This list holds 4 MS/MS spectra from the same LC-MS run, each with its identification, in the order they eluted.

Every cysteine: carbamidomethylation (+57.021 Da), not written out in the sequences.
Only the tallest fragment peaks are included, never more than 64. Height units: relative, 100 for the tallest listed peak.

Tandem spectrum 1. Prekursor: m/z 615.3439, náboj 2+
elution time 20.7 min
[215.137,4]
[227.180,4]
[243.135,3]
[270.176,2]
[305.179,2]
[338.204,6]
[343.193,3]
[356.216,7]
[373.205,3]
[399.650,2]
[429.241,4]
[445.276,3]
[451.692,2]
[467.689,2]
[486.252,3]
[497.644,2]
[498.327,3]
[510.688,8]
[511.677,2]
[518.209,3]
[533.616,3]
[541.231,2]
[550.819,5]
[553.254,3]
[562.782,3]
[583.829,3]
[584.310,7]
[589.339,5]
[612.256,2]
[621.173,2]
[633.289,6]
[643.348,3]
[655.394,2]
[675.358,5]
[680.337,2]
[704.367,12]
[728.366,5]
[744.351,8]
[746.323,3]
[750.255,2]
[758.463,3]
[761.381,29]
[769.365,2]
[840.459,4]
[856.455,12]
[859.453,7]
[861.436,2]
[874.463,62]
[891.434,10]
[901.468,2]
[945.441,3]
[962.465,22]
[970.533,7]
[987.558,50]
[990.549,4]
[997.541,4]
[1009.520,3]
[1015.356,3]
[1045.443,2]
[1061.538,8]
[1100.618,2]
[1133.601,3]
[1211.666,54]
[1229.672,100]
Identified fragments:
a(2) 215.137
b(2) 243.135
y(3) 305.179
b(3)-H2O 338.204
b(3) 356.216
y(10)++ 550.819
y(5) 589.339
y(6) 704.367
y(7)-NH3 744.351
y(7) 761.381
y(8)-H2O 856.455
y(8) 874.463
y(9)-NH3 970.533
y(9) 987.558
b(9)-NH3 1009.520
y(10) 1100.618
parent 1229.672
ID: ELIIGDRQTGK [high, 99%]
Modified residues: none

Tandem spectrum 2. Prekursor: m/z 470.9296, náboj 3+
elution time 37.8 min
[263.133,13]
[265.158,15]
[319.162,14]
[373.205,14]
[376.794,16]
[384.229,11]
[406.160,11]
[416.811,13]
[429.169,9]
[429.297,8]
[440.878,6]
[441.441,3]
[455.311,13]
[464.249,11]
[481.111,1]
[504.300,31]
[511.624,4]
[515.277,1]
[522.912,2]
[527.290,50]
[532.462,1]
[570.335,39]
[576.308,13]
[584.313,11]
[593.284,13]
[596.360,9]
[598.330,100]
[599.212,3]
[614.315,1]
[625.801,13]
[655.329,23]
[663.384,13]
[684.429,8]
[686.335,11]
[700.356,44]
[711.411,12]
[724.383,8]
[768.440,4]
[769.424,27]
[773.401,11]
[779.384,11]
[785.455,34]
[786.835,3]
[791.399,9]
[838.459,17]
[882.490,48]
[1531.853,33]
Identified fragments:
y(3) 319.162
b(5) 527.290
a(6) 570.335
b(6) 598.330
y(7) 700.356
b(7) 711.411
b(8) 768.440
b(9) 882.490
ID: GRVVDALGNPIDGK [fairly high, 90%]
Modified residues: none

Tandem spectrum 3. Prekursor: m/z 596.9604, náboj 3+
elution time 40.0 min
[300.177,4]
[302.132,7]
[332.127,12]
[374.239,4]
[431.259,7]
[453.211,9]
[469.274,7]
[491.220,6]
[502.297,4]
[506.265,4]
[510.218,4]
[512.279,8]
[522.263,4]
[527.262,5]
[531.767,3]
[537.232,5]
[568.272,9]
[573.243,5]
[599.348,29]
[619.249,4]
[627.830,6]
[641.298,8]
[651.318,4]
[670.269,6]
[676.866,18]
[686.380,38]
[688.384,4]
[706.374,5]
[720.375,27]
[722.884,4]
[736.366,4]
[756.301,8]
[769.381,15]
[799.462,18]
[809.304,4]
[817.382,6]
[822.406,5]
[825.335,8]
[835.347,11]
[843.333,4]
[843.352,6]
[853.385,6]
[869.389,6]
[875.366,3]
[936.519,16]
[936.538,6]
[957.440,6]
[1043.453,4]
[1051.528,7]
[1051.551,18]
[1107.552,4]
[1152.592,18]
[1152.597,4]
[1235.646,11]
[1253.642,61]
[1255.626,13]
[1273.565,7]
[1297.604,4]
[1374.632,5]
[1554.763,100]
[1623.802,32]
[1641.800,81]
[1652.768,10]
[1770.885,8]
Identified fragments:
y(6)++ 300.177
internal DSV 302.132
b(3)-H2O 332.127
y(3) 374.239
y(4) 431.259
y(5) 502.297
y(6) 599.348
y(13)++ 676.866
y(7) 686.380
y(14)++ 720.375
y(15)-NH3++ 769.381
y(8) 799.462
b(8)-H2O 835.347
y(9) 936.519
y(10) 1051.551
y(11) 1152.597
y(12)-H2O 1235.646
y(12) 1253.642
y(15) 1554.763
y(16)-H2O 1623.802
y(16) 1641.800
ID: FSDSVTTDHISPAGNIK [high, 99%]
Modified residues: none

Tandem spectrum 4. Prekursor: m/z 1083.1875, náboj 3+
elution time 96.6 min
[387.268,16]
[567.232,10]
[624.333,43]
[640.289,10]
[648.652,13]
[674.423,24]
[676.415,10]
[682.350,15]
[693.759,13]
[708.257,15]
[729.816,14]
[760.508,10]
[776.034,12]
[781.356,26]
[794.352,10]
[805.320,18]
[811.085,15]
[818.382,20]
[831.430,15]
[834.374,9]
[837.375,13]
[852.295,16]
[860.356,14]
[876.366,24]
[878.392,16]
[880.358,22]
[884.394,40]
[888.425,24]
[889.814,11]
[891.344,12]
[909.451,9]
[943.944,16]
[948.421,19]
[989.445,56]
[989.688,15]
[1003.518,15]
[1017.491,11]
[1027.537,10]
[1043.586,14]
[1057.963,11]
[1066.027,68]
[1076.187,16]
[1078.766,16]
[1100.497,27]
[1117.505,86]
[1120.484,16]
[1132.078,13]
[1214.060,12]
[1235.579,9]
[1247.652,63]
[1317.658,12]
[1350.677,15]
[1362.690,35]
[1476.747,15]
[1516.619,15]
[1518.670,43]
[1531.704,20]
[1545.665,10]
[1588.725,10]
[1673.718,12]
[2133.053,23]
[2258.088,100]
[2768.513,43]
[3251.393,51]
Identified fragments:
y(3) 387.268
y(11)++ 624.333
y(6) 674.423
y(15)++ 831.430
b(8) 876.366
b(9) 989.445
y(9) 1003.518
y(19)++ 1017.491
y(20)++ 1066.027
b(10)-NH3 1100.497
b(10) 1117.505
y(11) 1247.652
y(12) 1362.690
b(16) 1673.718
ID: GINESDM[Oxidation]ILQPDDAASVLDPFAEESTVIVR [fairly high, 90%]
Modified residues: oxidation on M7

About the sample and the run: The digesting enzyme was trypsin. Measured on timsTOF Pro.